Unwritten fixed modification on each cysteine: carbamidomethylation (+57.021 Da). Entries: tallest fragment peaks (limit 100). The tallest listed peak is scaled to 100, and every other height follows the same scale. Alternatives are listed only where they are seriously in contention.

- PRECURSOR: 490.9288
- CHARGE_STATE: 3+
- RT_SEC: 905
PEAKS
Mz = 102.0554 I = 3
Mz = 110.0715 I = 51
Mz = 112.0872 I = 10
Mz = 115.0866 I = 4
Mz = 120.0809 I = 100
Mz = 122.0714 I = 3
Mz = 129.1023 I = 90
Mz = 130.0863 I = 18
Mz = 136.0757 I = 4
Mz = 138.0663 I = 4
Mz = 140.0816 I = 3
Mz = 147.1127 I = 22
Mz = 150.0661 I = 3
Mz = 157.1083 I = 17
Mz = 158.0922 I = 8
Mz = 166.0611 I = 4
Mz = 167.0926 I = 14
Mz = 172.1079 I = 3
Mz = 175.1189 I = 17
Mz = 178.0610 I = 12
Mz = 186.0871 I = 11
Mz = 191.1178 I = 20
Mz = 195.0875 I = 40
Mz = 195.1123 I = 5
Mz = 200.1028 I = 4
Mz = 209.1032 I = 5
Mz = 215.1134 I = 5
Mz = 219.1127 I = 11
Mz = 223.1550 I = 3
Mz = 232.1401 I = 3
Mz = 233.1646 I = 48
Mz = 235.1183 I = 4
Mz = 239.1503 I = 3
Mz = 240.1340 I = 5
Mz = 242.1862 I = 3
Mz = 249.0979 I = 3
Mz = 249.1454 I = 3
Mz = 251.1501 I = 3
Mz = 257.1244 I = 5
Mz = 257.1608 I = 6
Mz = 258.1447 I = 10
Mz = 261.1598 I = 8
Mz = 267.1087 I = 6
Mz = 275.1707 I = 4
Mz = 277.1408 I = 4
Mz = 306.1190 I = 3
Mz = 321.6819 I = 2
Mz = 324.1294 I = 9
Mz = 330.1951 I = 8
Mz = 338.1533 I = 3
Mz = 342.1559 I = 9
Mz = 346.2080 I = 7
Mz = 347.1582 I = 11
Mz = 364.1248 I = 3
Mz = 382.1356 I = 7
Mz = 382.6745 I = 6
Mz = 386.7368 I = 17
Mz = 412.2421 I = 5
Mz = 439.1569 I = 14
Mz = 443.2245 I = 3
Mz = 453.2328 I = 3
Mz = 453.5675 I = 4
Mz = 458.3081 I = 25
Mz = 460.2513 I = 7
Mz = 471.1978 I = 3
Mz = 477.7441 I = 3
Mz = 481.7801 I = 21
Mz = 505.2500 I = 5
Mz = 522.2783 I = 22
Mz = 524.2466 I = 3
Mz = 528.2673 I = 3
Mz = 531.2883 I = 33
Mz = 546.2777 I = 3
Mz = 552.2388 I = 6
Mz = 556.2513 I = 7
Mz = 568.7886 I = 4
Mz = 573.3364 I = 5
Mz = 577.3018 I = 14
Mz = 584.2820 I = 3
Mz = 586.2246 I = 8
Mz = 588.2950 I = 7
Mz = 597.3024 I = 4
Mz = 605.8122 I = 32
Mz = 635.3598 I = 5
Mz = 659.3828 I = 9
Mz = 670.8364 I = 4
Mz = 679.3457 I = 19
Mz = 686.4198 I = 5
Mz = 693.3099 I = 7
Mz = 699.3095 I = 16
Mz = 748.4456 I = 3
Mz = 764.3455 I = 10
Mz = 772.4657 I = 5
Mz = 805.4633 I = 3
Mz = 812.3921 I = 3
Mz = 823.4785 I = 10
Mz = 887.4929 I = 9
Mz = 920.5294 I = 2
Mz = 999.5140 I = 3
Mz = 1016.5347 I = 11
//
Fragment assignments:
102.0554  immonium E
110.0715  immonium H
120.0809  immonium F
129.1023  y1-H2O
130.0863  y1-NH3
147.1127  y1
158.0922  internal-AN-CO
167.0926  internal-GH-CO
172.1079  internal-AQ-CO
186.0871  internal-AN
195.0875  internal-GH
200.1028  internal-AQ
233.1646  a2
242.1862  internal-LK
249.0979  internal-HE-H2O
257.1244  internal-ANA
257.1608  y2-H2O
258.1447  y2-NH3
261.1598  b2
267.1087  internal-HE
275.1707  y2
306.1190  internal-GHE-H2O
321.6819  y6-NH3²⁺
324.1294  internal-GHE
330.1951  y6²⁺
342.1559  internal-FGH
346.2080  y3
364.1248  internal-HED-H2O
382.1356  internal-HED
386.7368  y7²⁺
439.1569  internal-GHED
443.2245  y4-NH3
453.2328  y12³⁺
453.5675  y12³⁺ iso1
460.2513  y4
471.1978  internal-FGHE
531.2883  y5
568.7886  y10-NH3²⁺
577.3018  y10²⁺
584.2820  b5
597.3024  y11-NH3²⁺
605.8122  y11²⁺
659.3828  y6
670.8364  y12-NH3²⁺
679.3457  y12²⁺
699.3095  b6
772.4657  y7
812.3921  b7
887.4929  y8
999.5140  y9-NH3
1016.5347  y9
Possible sequences:
#1 LFGHEDLKANAQK (very high, 99%)
PTMs: none | Error: +1.3 ppm | Bond coverage: 12 of 12 | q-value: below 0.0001 | Species: Aliivibrio salmonicida

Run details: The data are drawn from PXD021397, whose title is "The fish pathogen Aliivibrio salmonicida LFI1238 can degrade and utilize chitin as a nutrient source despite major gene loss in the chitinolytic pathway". The analysed material came from Aliivibrio salmonicida LFI1238. The sample: strain: LFI1238; medium: minimal medium with 1% beta-chitin as sole carbon source; time: mid-exponential phase. The enzyme used for digestion was trypsin. The mass spectrometer used was Q Exactive, with HCD as the fragmentation method.